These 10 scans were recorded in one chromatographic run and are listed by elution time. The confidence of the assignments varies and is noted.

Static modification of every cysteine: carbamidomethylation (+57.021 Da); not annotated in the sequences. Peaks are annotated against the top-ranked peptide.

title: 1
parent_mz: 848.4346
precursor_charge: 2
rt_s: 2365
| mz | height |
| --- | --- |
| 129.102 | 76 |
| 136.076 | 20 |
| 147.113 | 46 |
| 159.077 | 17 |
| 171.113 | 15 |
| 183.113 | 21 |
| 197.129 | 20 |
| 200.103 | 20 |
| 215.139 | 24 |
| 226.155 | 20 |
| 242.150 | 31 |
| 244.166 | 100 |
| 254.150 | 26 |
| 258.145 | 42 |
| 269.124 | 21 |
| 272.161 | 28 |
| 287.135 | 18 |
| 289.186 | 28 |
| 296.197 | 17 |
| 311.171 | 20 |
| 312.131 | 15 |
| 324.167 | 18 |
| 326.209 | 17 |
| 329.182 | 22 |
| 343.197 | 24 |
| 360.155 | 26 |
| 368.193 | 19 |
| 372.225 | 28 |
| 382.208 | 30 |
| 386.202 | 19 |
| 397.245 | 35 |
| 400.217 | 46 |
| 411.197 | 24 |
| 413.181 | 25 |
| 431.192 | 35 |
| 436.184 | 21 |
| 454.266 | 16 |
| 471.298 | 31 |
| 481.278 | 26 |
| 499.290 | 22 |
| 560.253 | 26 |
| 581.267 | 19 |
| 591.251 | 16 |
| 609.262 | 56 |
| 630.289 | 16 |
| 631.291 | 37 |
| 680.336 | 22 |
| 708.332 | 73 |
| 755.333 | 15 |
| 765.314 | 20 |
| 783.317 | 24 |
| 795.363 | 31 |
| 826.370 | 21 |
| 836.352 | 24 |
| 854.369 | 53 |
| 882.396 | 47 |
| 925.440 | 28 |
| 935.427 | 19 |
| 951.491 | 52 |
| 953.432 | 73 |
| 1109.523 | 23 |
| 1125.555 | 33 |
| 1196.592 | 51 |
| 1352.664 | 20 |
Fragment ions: 147.113 y1, 244.166 y2, 951.491 y9, 1125.555 y11, 1196.592 y12, 242.150 b3, 343.197 b4, 400.217 b5, 499.290 b6, 129.102 y1-H2O, 226.155 y2-H2O, 326.209 y3-NH3, 382.208 b5-H2O, 481.278 b6-H2O, 372.225 a5, 254.150 int. GLT-H2O, 258.145 int. TGV, 272.161 int. GLT, 312.131 int. SSH, 324.167 int. SHV, 329.182 int. GLTG, 411.197 int. SSHV, 609.262 int. PAESSH
Candidate sequences:
1. AGLTGVASSPAESSHVPK at M+1 | high, 90%

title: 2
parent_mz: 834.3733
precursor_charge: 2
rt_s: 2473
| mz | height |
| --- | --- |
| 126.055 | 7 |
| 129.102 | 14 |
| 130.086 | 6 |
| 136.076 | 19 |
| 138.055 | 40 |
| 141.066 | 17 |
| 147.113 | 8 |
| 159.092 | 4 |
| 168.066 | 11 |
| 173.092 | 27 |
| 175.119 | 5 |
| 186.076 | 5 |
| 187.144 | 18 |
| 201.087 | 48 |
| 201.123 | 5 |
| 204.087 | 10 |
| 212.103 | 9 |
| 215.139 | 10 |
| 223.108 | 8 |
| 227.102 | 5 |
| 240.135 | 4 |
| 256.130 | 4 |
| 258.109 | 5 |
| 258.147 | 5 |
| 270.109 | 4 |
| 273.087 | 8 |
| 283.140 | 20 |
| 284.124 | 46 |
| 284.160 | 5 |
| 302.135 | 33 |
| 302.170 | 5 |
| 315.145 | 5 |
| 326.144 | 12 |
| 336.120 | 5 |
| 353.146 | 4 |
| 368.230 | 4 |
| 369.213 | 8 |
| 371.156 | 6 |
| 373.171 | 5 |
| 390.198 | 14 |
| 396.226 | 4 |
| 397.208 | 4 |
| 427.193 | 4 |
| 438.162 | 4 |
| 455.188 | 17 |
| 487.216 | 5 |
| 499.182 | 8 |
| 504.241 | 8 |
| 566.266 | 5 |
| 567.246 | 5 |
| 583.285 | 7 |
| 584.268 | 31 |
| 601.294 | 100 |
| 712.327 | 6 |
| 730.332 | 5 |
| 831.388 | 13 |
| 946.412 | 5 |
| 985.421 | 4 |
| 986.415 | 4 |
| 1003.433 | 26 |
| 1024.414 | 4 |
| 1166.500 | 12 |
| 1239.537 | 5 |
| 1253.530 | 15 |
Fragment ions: 147.113 y1, 390.198 y3, 504.241 y4, 601.294 y5, 730.332 y6, 831.388 y7, 946.412 y8, 1003.433 y9, 1166.500 y10, 1253.530 y11, 201.087 b2, 302.135 b3, 129.102 y1-H2O, 130.086 y1-NH3, 258.147 y2-H2O, 373.171 y3-NH3, 487.216 y4-NH3, 583.285 y5-H2O, 584.268 y5-NH3, 712.327 y6-H2O, 985.421 y9-H2O, 986.415 y9-NH3, 284.124 b3-H2O, 397.208 b4-H2O, 173.092 a2, 187.144 int. TL-CO, 201.123 int. LS, 212.103 int. PN, 215.139 int. TL, 227.102 int. EP, 284.160 int. TLS-H2O, 302.170 int. TLS, 326.144 int. PNN, 336.120 int. YGD, 455.188 int. EPNN, 136.076 imm(Y)
Candidate sequences:
1. GE[Methyl]TLSYGDTEPNNEK | high, 90%

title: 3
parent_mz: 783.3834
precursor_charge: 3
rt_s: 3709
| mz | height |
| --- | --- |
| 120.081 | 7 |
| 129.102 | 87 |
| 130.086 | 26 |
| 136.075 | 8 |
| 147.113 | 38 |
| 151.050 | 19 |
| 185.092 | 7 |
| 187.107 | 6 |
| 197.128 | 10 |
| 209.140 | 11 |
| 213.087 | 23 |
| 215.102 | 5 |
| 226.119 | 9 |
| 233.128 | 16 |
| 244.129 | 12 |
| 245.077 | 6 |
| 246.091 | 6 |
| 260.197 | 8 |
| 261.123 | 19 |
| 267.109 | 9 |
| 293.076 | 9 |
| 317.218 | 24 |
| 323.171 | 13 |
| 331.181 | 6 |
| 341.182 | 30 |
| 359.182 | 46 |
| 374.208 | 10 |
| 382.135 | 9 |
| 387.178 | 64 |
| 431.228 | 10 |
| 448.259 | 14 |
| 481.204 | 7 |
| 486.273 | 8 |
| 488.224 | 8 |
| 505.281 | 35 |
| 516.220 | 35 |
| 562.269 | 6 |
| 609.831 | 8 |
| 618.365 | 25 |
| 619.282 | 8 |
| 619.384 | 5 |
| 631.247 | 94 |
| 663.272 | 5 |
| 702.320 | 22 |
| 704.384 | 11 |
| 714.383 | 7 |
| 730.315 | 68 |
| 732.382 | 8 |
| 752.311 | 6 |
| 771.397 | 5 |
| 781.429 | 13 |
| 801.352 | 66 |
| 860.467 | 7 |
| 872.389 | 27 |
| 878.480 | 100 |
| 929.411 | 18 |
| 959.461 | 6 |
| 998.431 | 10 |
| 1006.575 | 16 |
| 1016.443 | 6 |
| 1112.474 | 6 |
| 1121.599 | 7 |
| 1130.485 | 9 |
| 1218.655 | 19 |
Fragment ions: none made
Candidate sequences: not identified

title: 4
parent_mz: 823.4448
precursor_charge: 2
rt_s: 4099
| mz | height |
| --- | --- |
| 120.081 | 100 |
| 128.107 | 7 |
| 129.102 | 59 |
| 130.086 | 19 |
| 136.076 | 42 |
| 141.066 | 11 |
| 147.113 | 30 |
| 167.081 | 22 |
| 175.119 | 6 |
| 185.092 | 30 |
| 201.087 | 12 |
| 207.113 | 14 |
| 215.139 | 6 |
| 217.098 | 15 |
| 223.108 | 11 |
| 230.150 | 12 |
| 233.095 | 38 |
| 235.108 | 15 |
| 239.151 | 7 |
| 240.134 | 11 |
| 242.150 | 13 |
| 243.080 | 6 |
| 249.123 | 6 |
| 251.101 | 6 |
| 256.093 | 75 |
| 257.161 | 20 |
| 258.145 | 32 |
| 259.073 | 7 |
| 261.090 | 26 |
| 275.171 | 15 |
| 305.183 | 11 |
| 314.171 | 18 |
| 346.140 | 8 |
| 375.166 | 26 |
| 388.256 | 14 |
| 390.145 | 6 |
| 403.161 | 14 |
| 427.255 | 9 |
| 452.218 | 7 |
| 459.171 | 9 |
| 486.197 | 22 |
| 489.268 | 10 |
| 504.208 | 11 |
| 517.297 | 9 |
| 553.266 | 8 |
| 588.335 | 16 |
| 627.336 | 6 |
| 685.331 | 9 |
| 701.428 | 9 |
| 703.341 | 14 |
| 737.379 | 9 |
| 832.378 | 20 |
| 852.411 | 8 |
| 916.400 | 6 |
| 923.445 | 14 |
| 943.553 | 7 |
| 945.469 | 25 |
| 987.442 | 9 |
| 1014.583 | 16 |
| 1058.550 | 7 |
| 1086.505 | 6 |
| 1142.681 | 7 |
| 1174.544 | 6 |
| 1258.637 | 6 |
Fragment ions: 147.113 y1, 275.171 y2, 388.256 y3, 517.297 y4, 588.335 y5, 943.553 y8, 1014.583 y9, 1142.681 y10, 141.066 b2, 256.093 b3, 403.161 b4, 504.208 b5, 703.341 b7, 832.378 b8, 945.469 b9, 1058.550 b10, 1258.637 b12, 129.102 y1-H2O, 130.086 y1-NH3, 257.161 y2-H2O, 258.145 y2-NH3, 486.197 b5-H2O, 685.331 b7-H2O, 375.166 a4, 201.087 int. AE, 230.150 int. TK, 242.150 int. LQ, 249.123 int. FT, 314.171 int. AEI, 427.255 int. AEII, 120.081 imm(F)
Candidate sequences:
1. [Delta:H(2)C(2)]-GGDFTKAEIIAELQK | high, 85%

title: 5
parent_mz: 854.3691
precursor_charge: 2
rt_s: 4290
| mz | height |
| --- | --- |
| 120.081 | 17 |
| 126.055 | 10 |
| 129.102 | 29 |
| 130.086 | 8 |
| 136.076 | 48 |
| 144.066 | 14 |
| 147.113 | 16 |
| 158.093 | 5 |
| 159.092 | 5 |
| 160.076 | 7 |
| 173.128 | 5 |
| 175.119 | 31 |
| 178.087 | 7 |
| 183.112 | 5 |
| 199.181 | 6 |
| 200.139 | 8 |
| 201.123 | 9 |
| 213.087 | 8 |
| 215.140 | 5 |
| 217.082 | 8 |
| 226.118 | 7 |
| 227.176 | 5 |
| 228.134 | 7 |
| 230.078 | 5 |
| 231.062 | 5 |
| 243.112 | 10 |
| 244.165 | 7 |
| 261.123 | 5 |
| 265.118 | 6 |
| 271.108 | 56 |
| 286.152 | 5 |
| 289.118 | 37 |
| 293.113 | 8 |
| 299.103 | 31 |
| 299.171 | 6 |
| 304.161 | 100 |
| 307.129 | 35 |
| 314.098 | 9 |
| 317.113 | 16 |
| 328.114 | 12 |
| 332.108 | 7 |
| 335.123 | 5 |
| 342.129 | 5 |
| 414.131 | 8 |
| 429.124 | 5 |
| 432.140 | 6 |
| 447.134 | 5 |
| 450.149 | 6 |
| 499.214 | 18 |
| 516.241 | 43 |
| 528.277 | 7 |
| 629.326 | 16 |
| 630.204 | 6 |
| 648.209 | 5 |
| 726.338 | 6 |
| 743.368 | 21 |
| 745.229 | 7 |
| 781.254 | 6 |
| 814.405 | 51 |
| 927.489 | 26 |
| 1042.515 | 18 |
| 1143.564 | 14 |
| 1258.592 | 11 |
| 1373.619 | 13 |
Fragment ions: 175.119 y1, 304.161 y2, 516.241 y4, 629.326 y5, 743.368 y6, 814.405 y7, 927.489 y8, 1042.515 y9, 1143.564 y10, 1258.592 y11, 1373.619 y12, 335.123 b2, 450.149 b3, 781.254 b6, 158.093 y1-NH3, 286.152 y2-H2O, 499.214 y4-NH3, 726.338 y6-NH3, 317.113 b2-H2O, 432.140 b3-H2O, 648.209 b5-H2O, 144.066 a1, 307.129 a2, 200.139 int. NL-CO, 213.087 int. PD, 217.082 int. DT, 228.134 int. NL, 231.062 int. DD, 299.171 int. IAN, 314.098 int. DDT-H2O, 332.108 int. DDT, 342.129 int. PDE, 447.134 int. DDTD, 136.076 imm(Y)
Candidate sequences:
1. [Acetyl]-EYDDTDIANLPDER | moderate, 70%

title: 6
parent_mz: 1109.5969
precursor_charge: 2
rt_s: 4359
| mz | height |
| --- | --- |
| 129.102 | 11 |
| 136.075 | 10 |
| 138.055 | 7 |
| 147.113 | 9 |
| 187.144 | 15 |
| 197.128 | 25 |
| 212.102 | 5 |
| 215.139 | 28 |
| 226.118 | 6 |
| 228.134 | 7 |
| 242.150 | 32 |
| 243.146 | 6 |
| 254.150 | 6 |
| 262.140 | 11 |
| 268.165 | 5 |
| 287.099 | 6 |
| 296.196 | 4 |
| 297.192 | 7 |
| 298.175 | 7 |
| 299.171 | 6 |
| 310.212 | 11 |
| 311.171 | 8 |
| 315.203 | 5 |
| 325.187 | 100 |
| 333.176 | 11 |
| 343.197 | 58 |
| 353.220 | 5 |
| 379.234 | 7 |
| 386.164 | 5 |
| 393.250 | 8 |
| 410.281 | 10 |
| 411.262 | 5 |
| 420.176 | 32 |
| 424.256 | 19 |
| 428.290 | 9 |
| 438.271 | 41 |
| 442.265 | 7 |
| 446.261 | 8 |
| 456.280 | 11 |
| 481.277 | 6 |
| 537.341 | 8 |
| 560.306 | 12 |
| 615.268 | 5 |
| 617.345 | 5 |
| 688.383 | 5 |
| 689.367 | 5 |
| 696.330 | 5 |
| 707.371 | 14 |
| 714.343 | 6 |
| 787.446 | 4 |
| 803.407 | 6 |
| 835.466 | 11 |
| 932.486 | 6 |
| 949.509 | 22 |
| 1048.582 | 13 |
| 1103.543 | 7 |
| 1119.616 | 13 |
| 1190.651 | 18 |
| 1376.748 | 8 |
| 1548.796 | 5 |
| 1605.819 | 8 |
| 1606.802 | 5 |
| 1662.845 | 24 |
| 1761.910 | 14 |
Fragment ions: 147.113 y1, 262.140 y2, 333.176 y3, 446.261 y4, 560.306 y5, 707.371 y6, 835.466 y7, 949.509 y8, 1048.582 y9, 1119.616 y10, 1190.651 y11, 1376.748 y13, 1548.796 y15, 1605.819 y16, 803.407 y16(2+), 1662.845 y17, 1761.910 y18, 242.150 b3, 343.197 b4, 456.280 b5, 129.102 y1-H2O, 689.367 y6-H2O, 932.486 y8-NH3, 325.187 b4-H2O, 438.271 b5-H2O, 537.341 b6-H2O, 315.203 a4, 428.290 a5, 187.144 int. LT-CO, 197.128 int. LT-H2O, 215.139 int. LT, 228.134 int. NL, 243.146 int. NK, 287.099 int. GGGD, 299.171 int. NLA
Candidate sequences:
1. GALTIVGGGDSVAAVNKFNLADK at M+1 | very high, 99%

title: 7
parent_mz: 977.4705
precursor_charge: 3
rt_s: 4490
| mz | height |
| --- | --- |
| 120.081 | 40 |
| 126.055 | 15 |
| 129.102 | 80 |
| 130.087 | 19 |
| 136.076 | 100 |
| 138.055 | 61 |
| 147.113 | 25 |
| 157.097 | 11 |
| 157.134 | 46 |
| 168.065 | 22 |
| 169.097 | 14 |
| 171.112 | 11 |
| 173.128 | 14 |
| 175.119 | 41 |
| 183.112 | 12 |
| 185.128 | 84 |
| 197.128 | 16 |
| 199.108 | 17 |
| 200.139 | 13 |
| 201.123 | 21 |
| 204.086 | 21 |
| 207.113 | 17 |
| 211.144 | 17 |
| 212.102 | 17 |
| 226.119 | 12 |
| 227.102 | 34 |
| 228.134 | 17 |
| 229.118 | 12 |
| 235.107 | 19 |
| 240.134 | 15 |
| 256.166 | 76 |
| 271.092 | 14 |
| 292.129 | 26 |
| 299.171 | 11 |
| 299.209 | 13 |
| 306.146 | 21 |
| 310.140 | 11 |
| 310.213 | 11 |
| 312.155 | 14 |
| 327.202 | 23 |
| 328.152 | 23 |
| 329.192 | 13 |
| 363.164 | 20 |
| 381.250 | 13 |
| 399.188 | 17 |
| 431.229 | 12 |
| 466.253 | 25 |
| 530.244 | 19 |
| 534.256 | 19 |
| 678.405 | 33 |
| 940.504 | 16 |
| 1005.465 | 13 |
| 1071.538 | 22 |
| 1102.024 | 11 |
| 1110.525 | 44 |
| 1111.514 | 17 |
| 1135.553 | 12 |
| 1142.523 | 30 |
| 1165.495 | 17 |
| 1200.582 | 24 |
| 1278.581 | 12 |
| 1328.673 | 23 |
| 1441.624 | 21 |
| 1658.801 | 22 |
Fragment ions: 175.119 y1, 530.244 y4, 1142.523 y19(2+), 185.128 b2, 256.166 b3, 327.202 b4, 1200.582 b22(2+), 329.192 y3-CH4SO, 466.253 y4-CH4SO, 678.405 y6-CH4SO, 940.504 y8-CH4SO, 1071.538 y9-CH4SO, 1328.673 y11-CH4SO, 1658.801 y14-CH4SO, 1110.525 y19-CH4SO(2+), 157.134 a2, 299.209 a4, 292.129 int. AYG, 306.146 int. AAY, 310.140 int. PET-H2O, 328.152 int. PET, 363.164 int. AAYG, 399.188 int. PETA, 120.081 imm(F), 136.076 imm(Y)
Candidate sequences:
1. ALAAYGVPETAYSNEKEMFDLVHAM[Oxidation]R at M+1 | low, 50%
2. ALAAYGVPETAYSNEKEM[Oxidation]FDLVHAMR at M+1 | very low, 15%

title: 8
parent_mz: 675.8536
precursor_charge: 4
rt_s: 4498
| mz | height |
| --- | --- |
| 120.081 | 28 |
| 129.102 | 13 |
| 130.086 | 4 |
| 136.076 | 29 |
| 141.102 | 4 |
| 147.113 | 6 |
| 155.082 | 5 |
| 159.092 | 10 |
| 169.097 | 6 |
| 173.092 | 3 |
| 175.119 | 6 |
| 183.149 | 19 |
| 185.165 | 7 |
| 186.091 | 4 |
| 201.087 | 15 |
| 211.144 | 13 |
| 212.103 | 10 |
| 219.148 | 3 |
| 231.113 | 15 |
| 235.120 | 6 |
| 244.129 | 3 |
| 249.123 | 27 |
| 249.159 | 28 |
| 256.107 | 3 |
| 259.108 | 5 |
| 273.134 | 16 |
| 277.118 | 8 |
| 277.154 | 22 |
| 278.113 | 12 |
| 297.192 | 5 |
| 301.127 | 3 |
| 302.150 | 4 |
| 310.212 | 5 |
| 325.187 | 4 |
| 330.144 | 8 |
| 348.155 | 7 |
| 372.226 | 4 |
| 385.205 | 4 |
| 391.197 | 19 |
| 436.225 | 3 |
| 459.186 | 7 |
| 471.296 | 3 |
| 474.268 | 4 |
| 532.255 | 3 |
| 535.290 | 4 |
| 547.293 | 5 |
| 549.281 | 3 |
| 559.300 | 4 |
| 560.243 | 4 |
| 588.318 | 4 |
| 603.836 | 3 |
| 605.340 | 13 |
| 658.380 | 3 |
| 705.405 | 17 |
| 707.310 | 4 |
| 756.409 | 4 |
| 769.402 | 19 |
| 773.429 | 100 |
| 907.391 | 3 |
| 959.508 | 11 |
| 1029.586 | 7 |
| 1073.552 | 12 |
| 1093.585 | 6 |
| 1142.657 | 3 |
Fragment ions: 147.113 y1, 436.225 y4, 535.290 y5, 769.402 y7, 385.205 y7(2+), 1093.585 y11, 547.293 y11(2+), 603.836 y12(2+), 559.300 y16(3+), 277.118 b2, 348.155 b3, 129.102 y1-H2O, 130.086 y1-NH3, 372.226 y4-CH4SO, 705.405 y7-CH4SO, 1029.586 y11-CH4SO, 259.108 b2-H2O, 330.144 b3-H2O, 459.186 b4-H2O, 1073.552 b20-H2O(2+), 249.123 a2, 212.103 int. GGP, 310.212 int. PLV, 325.187 int. IGGP, 120.081 imm(F)
Candidate sequences:
1. EFAEFVDKGCPLVIGGPLPHVM[Oxidation]AAK at M+2 | high, 90%

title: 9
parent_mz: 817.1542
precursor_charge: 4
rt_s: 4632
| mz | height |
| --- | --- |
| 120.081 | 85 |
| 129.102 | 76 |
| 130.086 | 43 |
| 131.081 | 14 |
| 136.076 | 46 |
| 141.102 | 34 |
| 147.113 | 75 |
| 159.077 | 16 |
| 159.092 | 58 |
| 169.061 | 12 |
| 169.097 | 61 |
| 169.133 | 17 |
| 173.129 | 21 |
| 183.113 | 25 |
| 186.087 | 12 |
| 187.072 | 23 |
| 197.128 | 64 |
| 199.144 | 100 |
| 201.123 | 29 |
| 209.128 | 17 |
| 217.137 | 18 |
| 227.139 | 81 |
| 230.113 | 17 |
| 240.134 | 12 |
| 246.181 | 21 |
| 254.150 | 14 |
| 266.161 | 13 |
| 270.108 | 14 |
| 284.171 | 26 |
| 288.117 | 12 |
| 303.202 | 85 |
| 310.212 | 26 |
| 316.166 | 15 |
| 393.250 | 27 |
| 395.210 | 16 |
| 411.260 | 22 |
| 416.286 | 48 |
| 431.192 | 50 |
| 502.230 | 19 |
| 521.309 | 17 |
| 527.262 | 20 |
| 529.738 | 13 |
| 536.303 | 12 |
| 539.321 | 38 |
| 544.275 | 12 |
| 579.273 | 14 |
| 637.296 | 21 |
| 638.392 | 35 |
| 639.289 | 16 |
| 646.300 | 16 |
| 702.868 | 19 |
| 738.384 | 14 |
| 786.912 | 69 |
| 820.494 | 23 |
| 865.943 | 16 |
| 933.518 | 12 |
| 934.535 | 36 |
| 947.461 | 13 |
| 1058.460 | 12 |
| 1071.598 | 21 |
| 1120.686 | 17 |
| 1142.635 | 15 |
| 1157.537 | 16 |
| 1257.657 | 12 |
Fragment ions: 147.113 y1, 246.181 y2, 303.202 y3, 416.286 y4, 820.494 y8, 934.535 y9, 1071.598 y10, 536.303 y10(2+), 1142.635 y11, 1257.657 y12, 702.868 y13(2+), 738.384 y14(2+), 786.912 y15(2+), 865.943 y17(2+), 227.139 b2, 527.262 b4, 947.461 b7, 646.300 b11(2+), 129.102 y1-H2O, 130.086 y1-NH3, 209.128 b2-H2O, 395.210 b3-H2O, 637.296 b11-H2O(2+), 1157.537 b21-H2O(2+), 199.144 a2, 131.081 int. GT-CO, 141.102 int. AP-CO, 159.077 int. GT, 169.061 int. EG-H2O, 169.097 int. AP, 173.129 int. IS-CO, 183.113 int. IS-H2O, 187.072 int. EG, 201.123 int. IS, 240.134 int. APA, 270.108 int. EGT-H2O, 288.117 int. EGT, 316.166 int. PAF, 431.192 int. PAFD, 502.230 int. PAFDA, 639.289 int. PAFDAH, 120.081 imm(F), 136.076 imm(Y), 159.092 imm(W)
Candidate sequences:
1. [Delta:H(2)C(2)]-LSWNKYEGTEGMISAPAFDAHNGTFVIGVK | high, 90%

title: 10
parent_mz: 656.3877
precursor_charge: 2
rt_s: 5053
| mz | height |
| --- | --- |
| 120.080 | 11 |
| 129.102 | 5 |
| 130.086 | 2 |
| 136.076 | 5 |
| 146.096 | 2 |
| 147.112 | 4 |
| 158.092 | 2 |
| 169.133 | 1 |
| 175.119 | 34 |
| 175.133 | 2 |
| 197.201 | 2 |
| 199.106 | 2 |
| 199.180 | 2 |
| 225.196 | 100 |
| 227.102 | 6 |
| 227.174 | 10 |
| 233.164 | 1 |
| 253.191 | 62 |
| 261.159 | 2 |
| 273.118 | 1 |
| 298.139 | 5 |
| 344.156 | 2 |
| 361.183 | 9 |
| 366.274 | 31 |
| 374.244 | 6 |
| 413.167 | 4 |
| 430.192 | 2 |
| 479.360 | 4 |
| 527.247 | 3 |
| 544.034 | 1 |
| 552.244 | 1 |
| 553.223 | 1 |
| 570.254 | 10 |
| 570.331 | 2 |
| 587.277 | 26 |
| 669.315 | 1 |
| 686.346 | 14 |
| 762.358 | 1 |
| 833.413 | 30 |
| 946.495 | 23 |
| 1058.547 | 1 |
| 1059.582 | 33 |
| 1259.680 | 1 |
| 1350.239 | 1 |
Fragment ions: 175.119 y1, 361.183 y3, 587.277 y5, 686.346 y6, 833.413 y7, 946.495 y8, 1059.582 y9, 253.191 b2, 366.274 b3, 479.360 b4, 158.092 y1-NH3, 273.118 y2-NH3, 344.156 y3-NH3, 570.254 y5-NH3, 669.315 y6-NH3, 225.196 a2, 199.106 int. PE-CO, 199.180 int. IL-CO, 227.102 int. PE, 227.174 int. IL, 233.164 int. LF-CO, 261.159 int. LF, 298.139 int. PEA, 374.244 int. LLF, 413.167 int. PEAD, 120.080 imm(F)
Candidate sequences:
1. [Delta:H(2)C(2)]-LILLFVPEADR | high, 85%

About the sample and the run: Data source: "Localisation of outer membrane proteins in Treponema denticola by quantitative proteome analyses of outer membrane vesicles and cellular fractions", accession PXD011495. The sample was obtained from Treponema denticola ATCC 35405. The sample: strain: ATCC 35405. The protease here was trypsin. Tandem mass spectra were obtained on Q Exactive.